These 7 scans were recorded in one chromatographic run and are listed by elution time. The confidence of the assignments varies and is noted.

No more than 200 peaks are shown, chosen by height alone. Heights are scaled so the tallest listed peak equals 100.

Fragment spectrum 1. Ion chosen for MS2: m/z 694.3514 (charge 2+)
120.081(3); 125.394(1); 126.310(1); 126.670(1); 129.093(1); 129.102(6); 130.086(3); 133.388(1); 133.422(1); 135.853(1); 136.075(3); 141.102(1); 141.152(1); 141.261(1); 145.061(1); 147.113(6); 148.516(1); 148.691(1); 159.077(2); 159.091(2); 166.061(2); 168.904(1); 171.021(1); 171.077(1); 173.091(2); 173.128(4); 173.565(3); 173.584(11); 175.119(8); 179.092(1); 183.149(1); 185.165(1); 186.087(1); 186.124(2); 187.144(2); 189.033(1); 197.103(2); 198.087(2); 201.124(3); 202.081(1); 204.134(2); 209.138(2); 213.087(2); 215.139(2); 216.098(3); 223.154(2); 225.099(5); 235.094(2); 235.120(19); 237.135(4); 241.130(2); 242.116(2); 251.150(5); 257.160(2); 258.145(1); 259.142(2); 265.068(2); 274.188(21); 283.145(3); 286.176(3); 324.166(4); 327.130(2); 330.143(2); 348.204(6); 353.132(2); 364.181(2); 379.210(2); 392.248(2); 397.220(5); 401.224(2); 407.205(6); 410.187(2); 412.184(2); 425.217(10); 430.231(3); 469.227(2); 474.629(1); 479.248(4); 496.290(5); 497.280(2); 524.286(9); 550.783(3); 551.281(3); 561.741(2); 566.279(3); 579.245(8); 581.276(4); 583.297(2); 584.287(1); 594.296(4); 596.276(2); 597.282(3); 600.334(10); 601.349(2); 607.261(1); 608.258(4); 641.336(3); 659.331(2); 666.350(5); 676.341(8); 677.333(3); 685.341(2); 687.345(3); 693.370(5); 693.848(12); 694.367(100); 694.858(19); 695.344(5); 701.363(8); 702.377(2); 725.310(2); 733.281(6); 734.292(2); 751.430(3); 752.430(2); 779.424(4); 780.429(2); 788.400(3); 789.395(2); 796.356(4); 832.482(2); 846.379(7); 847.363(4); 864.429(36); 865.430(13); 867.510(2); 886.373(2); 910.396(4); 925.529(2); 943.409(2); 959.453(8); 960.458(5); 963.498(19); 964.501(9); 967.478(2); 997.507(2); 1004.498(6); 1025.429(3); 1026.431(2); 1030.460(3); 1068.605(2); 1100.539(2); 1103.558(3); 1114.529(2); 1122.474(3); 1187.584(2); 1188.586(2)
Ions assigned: 136.075 is imm Y, 173.128 is a2, 175.119 is y1, 201.124 is b2, 257.160 is y2-NH3, 274.188 is y2, 324.166 is int. SHV, 327.130 is int. PND, 397.220 is a4, 407.205 is b4-H2O, 425.217 is b4, 496.290 is a5, 524.286 is b5, 550.783 is y9(2+), 551.281 is y9(2+)+i, 583.297 is y5-NH3, 594.296 is y10(2+), 685.341 is precursor-H2O(2+), 687.345 is b6, 701.363 is y6, 788.400 is b7, 864.429 is y7, 865.430 is y7+i, 963.498 is y8, 964.501 is y8+i, 1100.539 is y9, 1114.529 is b10, 1187.584 is y10, 1188.586 is y10+i
Best match: SLSHVYTPNDVR
Conf.: 0.99
Not ruled out: nothing close
Molecular formula: C60H94N18O20 | Bond coverage: 8 of 11 | Termini: one end was not made by the enzyme

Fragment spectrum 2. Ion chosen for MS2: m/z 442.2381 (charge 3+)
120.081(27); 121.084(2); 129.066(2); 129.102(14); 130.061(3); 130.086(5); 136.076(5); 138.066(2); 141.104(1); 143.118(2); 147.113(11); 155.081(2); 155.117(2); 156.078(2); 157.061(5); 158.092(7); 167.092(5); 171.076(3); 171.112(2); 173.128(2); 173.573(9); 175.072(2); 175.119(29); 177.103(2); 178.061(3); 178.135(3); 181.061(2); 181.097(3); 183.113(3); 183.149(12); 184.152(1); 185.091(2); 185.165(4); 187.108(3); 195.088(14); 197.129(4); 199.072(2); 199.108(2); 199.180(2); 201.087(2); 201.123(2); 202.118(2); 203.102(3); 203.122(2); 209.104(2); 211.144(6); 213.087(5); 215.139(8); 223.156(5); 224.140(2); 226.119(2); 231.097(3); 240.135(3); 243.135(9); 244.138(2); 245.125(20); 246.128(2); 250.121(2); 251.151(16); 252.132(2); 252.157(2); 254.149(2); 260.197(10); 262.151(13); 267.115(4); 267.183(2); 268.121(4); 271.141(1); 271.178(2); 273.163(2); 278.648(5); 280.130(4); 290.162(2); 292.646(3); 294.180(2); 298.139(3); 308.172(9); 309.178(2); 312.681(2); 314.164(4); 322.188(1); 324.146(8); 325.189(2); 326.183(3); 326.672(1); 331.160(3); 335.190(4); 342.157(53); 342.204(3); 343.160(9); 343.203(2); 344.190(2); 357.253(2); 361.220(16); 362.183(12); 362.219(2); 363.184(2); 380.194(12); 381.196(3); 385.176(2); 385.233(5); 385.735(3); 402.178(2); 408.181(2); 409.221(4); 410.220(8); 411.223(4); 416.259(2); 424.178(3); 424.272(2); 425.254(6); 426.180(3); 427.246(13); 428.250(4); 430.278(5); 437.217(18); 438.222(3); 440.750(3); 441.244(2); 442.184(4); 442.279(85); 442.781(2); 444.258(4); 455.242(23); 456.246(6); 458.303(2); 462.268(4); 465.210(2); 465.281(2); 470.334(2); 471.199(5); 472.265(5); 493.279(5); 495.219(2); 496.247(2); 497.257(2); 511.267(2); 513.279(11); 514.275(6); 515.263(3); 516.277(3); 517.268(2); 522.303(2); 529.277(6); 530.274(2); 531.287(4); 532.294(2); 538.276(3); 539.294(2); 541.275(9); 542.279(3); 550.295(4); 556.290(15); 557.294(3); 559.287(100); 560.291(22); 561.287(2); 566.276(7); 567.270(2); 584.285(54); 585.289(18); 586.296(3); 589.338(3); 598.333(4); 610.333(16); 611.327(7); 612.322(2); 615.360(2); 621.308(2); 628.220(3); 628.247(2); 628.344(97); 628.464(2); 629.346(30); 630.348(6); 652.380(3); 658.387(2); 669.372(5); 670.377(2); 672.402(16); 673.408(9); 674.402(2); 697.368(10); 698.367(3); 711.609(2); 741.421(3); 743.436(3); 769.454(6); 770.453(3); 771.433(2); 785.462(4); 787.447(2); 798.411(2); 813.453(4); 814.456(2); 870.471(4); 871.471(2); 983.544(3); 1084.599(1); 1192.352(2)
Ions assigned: 120.081 is imm F, 121.084 is imm F+i, 158.092 is y1-NH3, 167.092 is int. GH-CO, 171.076 is int. S(-h2o)T, 173.128 is int. TV-CO, 175.119 is y1, 177.103 is a2, 183.113 is int. TV-H2O, 183.149 is int. IP-CO, 184.152 is int. IP-CO+i, 187.108 is int. VS, 195.088 is int. GH, 201.123 is int. TV, 211.144 is int. IP, 215.139 is int. LE-CO, 223.156 is int. HL-CO, 243.135 is int. LE, 244.138 is int. LE+i, 245.125 is y2-NH3, 246.128 is y2-NH3+i, 251.151 is int. HL, 262.151 is y2, 292.646 is b5(2+), 308.172 is int. GHL, 309.178 is int. GHL+i, 314.164 is a3, 324.146 is b3-H2O, 342.157 is b3, 343.160 is b3+i, 344.190 is y3-NH3, 361.220 is y3, 362.183 is int. HLE-H2O, 363.184 is int. HLE-H2O+i, 380.194 is int. HLE, 381.196 is int. HLE+i, 427.246 is a4, 428.250 is a4+i, 437.217 is int. GHLE, 438.222 is int. GHLE+i, 444.258 is y4-H2O, 455.242 is b4, 456.246 is b4+i, 462.268 is y4, 493.279 is int. HLEI, 513.279 is y5-H2O, 531.287 is y5, 532.294 is y5+i, 556.290 is a5, 557.294 is a5+i, 566.276 is b5-H2O, 584.285 is b5, 585.289 is b5+i, 586.296 is b5+2i, 610.333 is y6-H2O, 628.344 is y6, 629.346 is y6+i, 630.348 is y6+2i, 669.372 is a6, 670.377 is a6+i, 697.368 is b6, 698.367 is b6+i, 741.421 is y7, 870.471 is y8, 871.471 is y8+i, 983.544 is y9
Best match: FGHLEIPS(-h2o)TVSR
Conf.: 0.60
Not ruled out: FGHLEIPST(-h2o)VSR 0.30
These differ only in where the modification sits.

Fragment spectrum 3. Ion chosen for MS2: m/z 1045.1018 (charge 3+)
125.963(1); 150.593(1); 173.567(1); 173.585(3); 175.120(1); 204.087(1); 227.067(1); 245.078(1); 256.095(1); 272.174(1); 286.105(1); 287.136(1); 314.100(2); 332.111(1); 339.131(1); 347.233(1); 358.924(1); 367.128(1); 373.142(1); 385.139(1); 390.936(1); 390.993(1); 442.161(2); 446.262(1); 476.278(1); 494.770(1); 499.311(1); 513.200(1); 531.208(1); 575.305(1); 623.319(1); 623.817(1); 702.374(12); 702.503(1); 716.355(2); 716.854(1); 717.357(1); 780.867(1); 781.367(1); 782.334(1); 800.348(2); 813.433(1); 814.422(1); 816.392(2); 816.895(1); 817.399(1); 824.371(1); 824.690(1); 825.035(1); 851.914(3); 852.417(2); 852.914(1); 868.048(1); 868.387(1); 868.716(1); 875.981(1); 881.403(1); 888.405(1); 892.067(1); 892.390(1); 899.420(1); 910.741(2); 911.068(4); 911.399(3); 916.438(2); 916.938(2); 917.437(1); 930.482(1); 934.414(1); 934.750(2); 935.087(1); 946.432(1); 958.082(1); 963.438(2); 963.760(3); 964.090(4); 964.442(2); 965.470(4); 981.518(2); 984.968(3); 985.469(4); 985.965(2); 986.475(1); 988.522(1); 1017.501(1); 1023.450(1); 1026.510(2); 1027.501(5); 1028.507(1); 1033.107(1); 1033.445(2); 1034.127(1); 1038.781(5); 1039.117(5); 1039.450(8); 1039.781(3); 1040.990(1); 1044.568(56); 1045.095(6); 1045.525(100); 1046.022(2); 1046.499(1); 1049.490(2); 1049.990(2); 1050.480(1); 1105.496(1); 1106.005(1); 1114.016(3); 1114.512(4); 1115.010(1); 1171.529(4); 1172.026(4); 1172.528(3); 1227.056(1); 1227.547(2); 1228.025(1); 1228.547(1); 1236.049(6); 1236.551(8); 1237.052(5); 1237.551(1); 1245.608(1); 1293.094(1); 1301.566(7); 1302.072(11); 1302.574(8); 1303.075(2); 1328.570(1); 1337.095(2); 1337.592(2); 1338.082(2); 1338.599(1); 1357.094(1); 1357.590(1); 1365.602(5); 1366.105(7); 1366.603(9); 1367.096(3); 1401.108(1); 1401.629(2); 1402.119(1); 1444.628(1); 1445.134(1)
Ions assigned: 175.120 is y1, 227.067 is b2-H2O, 245.078 is b2, 272.174 is y2, 287.136 is int. SAGA, 314.100 is b3-H2O, 332.111 is b3, 385.139 is b4-H2O, 442.161 is b5-H2O, 494.770 is y9(2+), 499.311 is y4, 513.200 is b6-H2O, 531.208 is b6, 623.319 is y11(2+), 623.817 is y11(2+)+i, 716.355 is y13(2+), 716.854 is y13(2+)+i, 717.357 is y13(2+)+2i, 780.867 is y14(2+), 781.367 is y14(2+)+i, 813.433 is y7-NH3, 816.392 is y15(2+), 816.895 is y15(2+)+i, 817.399 is y15(2+)+2i, 851.914 is y16(2+), 852.417 is y16(2+)+i, 852.914 is y16(2+)+2i, 916.438 is y17(2+), 916.938 is y17(2+)+i, 917.437 is y17(2+)+2i, 934.414 is y26(3+), 934.750 is y26(3+)+i, 935.087 is y26(3+)+2i, 984.968 is y18(2+), 985.469 is y18(2+)+i, 985.965 is y18(2+)+2i, 986.475 is y18(2+)+3i, 988.522 is y9, 1038.781 is precursor-H2O(3+), 1039.117 is precursor-H2O(3+)+i, 1039.450 is precursor-H2O(3+)+2i, 1039.781 is precursor-H2O(3+)+3i, 1040.990 is y19-NH3(2+), 1049.490 is y19(2+), 1049.990 is y19(2+)+i, 1105.496 is y20-NH3(2+), 1106.005 is y20-NH3(2+)+i, 1114.016 is y20(2+), 1114.512 is y20(2+)+i, 1115.010 is y20(2+)+2i, 1171.529 is y21(2+), 1172.026 is y21(2+)+i, 1172.528 is y21(2+)+2i, 1227.056 is y22-H2O(2+), 1227.547 is y22-NH3(2+), 1236.049 is y22(2+), 1236.551 is y22(2+)+i, 1237.052 is y22(2+)+2i, 1237.551 is y22(2+)+3i, 1245.608 is y11, 1301.566 is y23(2+), 1302.072 is y23(2+)+i, 1302.574 is y23(2+)+2i, 1303.075 is y23(2+)+3i, 1328.570 is y24-NH3(2+), 1337.095 is y24(2+), 1337.592 is y24(2+)+i, 1338.082 is y24(2+)+2i, 1357.094 is y25-NH3(2+), 1357.590 is y25-NH3(2+)+i, 1365.602 is y25(2+), 1366.105 is y25(2+)+i, 1366.603 is y25(2+)+2i, 1367.096 is y25(2+)+3i, 1401.108 is y26(2+), 1444.628 is y27(2+), 1445.134 is y27(2+)+i
Best match: EDSAGAMEDEEHEAAEGEQESATTEARPR at M+1
Conf.: 0.99
Not ruled out: nothing close
Molecular formula: C122H190N38O57S | Bond coverage: 20 of 28

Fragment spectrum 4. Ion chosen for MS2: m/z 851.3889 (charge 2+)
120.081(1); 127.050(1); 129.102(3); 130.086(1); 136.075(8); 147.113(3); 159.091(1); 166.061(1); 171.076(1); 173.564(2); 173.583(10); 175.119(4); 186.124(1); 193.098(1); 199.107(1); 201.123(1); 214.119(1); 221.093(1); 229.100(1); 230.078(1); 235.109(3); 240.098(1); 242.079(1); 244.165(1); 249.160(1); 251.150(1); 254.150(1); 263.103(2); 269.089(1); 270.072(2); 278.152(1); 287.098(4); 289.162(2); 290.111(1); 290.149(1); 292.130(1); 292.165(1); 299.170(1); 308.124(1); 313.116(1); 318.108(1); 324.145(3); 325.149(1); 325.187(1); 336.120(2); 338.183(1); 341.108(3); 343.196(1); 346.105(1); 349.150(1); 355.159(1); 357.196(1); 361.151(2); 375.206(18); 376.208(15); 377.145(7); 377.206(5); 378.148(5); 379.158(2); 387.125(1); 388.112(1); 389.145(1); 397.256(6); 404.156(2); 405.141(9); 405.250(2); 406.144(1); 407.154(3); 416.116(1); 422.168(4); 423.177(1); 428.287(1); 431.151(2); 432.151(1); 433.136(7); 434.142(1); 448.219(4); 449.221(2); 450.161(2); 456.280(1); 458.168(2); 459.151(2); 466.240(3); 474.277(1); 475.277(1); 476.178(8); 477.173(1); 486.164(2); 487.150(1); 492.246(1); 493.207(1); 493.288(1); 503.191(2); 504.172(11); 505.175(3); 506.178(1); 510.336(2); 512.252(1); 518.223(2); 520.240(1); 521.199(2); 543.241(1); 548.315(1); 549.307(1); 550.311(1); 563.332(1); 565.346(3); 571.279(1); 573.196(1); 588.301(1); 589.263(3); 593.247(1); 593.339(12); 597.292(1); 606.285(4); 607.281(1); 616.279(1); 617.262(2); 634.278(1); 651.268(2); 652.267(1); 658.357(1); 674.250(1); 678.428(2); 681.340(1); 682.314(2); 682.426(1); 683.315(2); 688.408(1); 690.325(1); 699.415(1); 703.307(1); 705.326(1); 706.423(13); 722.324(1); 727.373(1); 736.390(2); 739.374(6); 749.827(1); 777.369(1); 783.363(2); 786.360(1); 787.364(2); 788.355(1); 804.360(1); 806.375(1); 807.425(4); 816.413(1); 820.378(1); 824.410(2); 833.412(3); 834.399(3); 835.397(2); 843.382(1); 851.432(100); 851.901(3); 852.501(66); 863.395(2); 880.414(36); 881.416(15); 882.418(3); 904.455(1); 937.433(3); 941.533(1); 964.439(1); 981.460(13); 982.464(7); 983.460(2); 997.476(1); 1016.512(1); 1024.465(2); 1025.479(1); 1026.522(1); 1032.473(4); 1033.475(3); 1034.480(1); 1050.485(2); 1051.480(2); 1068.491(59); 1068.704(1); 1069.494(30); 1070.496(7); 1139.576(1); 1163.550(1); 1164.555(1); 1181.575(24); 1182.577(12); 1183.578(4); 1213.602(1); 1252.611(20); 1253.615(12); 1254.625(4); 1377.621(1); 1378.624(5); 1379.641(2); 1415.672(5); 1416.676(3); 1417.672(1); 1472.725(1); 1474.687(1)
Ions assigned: 136.075 is imm Y, 175.119 is y1, 193.098 is int. GY-CO, 199.107 is int. TP, 201.123 is int. IS, 221.093 is int. GY, 230.078 is b2, 235.109 is int. YA, 269.089 is b3-H2O, 270.072 is b3-NH3, 287.098 is b3, 292.130 is int. QY, 336.120 is int. N(deam)GY, 338.183 is y2, 407.154 is int. N(deam)GYA, 422.168 is a4, 433.136 is b4-NH3, 434.142 is b4-NH3+i, 450.161 is b4, 466.240 is y3, 493.207 is a5, 503.191 is b5-H2O, 504.172 is b5-NH3, 505.175 is b5-NH3+i, 506.178 is b5-NH3+2i, 521.199 is b5, 543.241 is int. PTSEQ, 606.285 is a6, 616.279 is b6-H2O, 617.262 is b6-NH3, 634.278 is b6, 682.314 is y5, 703.307 is b7-H2O, 783.363 is y6, 804.360 is b8-H2O, 863.395 is y7-NH3, 880.414 is y7, 881.416 is y7+i, 882.418 is y7+2i, 964.439 is y8-NH3, 981.460 is y8, 982.464 is y8+i, 983.460 is y8+2i, 1050.485 is y9-H2O, 1051.480 is y9-H2O+i, 1068.491 is y9, 1069.494 is y9+i, 1070.496 is y9+2i, 1181.575 is y10, 1182.577 is y10+i, 1183.578 is y10+2i, 1252.611 is y11, 1253.615 is y11+i, 1254.625 is y11+2i, 1415.672 is y12, 1416.676 is y12+i, 1417.672 is y12+2i
Best match: NN(deam)GYAISTPTSEQYR
Conf.: 0.98
Not ruled out: nothing close
Molecular formula: C72H108N20O28 | Bond coverage: 12 of 14

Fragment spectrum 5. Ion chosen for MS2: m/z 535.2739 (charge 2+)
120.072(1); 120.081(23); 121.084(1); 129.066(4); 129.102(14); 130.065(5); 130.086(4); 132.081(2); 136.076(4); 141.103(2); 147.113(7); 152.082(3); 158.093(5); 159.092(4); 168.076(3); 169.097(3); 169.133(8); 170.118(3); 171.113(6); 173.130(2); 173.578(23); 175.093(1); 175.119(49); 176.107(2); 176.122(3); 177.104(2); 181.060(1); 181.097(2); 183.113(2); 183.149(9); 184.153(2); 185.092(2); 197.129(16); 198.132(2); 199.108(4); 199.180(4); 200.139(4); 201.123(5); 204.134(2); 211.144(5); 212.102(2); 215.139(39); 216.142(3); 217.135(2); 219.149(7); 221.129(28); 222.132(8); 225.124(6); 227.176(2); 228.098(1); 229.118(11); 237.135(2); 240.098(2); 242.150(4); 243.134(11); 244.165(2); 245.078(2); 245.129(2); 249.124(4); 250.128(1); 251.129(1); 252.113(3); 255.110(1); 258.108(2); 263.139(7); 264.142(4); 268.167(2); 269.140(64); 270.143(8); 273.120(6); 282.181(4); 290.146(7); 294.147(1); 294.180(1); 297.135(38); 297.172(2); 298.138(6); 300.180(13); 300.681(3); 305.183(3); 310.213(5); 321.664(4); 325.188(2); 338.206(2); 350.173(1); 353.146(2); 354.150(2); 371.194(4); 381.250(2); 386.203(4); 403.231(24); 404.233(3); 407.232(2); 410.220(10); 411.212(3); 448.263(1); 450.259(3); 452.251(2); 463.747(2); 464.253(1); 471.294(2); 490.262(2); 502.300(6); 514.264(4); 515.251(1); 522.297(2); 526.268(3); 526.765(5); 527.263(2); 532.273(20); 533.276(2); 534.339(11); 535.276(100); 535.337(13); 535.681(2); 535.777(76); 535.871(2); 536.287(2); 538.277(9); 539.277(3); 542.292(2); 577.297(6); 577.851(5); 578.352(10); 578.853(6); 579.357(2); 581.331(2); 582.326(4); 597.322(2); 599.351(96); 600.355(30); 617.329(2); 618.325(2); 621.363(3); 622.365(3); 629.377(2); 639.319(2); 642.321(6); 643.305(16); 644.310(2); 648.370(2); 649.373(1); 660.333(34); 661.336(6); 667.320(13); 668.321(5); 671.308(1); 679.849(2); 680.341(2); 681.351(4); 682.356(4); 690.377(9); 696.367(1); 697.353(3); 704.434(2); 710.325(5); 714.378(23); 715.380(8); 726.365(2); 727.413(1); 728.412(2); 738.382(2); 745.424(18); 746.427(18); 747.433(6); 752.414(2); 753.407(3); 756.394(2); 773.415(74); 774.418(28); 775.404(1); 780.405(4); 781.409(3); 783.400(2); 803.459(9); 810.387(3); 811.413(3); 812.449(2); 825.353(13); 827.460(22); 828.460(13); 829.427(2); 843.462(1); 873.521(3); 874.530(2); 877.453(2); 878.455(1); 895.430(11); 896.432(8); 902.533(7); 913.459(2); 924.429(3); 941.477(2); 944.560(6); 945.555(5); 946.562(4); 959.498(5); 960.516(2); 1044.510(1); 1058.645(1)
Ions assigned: no assignments
Best match: unknown

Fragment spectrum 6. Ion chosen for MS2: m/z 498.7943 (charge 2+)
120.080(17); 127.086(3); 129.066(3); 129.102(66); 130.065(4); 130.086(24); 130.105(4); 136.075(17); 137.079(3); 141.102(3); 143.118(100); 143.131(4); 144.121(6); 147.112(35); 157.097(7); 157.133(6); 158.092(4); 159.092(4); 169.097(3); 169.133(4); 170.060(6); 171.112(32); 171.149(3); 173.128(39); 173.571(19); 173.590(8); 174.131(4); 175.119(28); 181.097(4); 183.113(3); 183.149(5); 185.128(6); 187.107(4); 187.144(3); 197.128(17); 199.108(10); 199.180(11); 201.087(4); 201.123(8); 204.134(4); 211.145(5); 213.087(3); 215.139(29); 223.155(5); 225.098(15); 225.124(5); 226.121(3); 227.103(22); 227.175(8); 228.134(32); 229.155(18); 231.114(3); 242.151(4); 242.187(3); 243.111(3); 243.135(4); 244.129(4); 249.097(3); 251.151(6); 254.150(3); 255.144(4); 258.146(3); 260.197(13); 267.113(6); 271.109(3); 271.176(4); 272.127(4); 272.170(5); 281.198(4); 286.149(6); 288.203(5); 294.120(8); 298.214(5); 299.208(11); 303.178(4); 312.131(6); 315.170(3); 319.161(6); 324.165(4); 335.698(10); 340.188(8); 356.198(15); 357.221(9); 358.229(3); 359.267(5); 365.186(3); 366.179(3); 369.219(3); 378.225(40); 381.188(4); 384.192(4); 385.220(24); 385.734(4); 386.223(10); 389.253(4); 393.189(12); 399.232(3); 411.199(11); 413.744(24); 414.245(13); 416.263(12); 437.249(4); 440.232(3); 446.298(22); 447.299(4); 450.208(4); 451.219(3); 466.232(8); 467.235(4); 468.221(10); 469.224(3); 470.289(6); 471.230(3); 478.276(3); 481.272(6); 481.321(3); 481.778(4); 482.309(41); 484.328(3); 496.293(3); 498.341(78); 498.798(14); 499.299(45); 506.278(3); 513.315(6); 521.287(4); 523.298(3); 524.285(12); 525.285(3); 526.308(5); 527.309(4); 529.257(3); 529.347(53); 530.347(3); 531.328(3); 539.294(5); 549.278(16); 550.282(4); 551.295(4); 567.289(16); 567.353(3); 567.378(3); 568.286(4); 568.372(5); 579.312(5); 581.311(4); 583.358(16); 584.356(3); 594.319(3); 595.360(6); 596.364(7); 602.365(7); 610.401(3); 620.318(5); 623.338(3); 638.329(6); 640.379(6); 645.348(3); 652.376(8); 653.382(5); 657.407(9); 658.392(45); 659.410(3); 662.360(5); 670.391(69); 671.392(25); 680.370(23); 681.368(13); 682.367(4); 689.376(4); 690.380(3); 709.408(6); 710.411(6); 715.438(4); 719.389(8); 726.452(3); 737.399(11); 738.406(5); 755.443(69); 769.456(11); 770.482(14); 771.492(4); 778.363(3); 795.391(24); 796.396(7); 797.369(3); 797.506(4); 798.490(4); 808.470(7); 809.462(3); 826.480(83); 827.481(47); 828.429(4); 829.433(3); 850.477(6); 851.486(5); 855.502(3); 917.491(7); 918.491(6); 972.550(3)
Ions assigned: 129.102 is y1-H2O, 130.086 is y1-NH3, 130.105 is y1-H2O+i, 143.118 is a2, 144.121 is a2+i, 147.112 is y1, 171.112 is b2, 226.121 is int. GVS-H2O, 228.134 is b3, 242.187 is y2-H2O, 244.129 is int. GVS, 260.197 is y2, 294.120 is int. SHS-H2O, 312.131 is int. SHS, 324.165 is int. VSH, 335.698 is y6(2+), 359.267 is y3, 381.188 is int. GVSH, 411.199 is int. VSHS, 413.744 is y8(2+), 414.245 is y8(2+)+i, 437.249 is int. HSVL, 446.298 is y4, 447.299 is y4+i, 470.289 is y9(2+), 498.798 is precursor(2+), 523.298 is a6, 551.295 is b6, 583.358 is y5, 584.356 is y5+i, 620.318 is b7-H2O, 638.329 is b7, 652.376 is y6-H2O, 653.382 is y6-H2O+i, 670.391 is y6, 671.392 is y6+i, 719.389 is b8-H2O, 737.399 is b8, 738.406 is b8+i, 769.456 is y7, 808.470 is y8-H2O, 809.462 is y8-NH3, 826.480 is y8, 827.481 is y8+i, 850.477 is b9, 851.486 is b9+i
Best match: GLGVSHSVLK
Conf.: 0.99
Not ruled out: nothing close
Molecular formula: C44H77N13O13 | Bond coverage: 9 of 9 | Termini: one end was not made by the enzyme

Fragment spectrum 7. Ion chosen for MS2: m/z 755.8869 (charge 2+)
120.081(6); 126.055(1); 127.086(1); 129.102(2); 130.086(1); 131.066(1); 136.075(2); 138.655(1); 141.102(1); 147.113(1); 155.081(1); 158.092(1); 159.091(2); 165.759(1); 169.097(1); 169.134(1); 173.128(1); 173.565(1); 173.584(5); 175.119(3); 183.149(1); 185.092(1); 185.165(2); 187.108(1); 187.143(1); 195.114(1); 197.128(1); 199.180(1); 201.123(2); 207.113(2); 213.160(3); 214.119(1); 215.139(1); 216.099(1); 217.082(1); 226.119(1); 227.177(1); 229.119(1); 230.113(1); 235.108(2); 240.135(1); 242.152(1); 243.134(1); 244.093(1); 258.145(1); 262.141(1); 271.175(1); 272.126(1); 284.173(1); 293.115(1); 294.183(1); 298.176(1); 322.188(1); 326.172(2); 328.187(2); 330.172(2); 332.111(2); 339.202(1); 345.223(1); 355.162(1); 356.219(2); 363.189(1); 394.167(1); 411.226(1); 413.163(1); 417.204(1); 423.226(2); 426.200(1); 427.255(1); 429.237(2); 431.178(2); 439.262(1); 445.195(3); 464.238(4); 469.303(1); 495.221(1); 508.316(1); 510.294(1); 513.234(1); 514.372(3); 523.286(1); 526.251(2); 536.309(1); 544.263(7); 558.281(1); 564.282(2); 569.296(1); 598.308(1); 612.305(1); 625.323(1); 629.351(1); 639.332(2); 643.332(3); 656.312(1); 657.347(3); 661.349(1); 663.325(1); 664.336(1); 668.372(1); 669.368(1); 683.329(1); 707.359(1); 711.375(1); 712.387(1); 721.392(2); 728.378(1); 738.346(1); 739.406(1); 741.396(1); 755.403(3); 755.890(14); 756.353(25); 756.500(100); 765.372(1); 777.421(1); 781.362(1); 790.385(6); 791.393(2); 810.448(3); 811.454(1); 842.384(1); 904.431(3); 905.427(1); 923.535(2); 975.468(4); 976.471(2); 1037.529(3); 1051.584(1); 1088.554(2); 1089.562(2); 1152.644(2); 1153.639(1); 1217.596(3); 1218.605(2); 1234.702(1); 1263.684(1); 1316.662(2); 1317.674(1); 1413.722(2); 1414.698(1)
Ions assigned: 120.081 is imm F, 158.092 is y1-NH3, 175.119 is y1, 195.114 is b2, 294.183 is b3, 322.188 is y2, 326.172 is int. PVE, 423.226 is b4, 508.316 is a5, 510.294 is int. PVELA, 536.309 is b5, 707.359 is y12(2+), 721.392 is b7, 755.890 is precursor(2+), 790.385 is y6, 791.393 is y6+i, 904.431 is y7, 905.427 is y7+i, 975.468 is y8, 976.471 is y8+i, 1088.554 is y9, 1089.562 is y9+i, 1217.596 is y10, 1218.605 is y10+i, 1316.662 is y11, 1317.674 is y11+i, 1413.722 is y12
Best match: PPVELANPENQFR
Conf.: 0.99
Not ruled out: nothing close
Molecular formula: C67H103N19O21 | Bond coverage: 9 of 12 | Termini: one end was not made by the enzyme

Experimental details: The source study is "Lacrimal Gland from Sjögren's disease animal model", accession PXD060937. Sample: Mus musculus. Proteins were proteolysed with trypsin. Which instrument and fragmentation? Orbitrap Fusion ETD and HCD.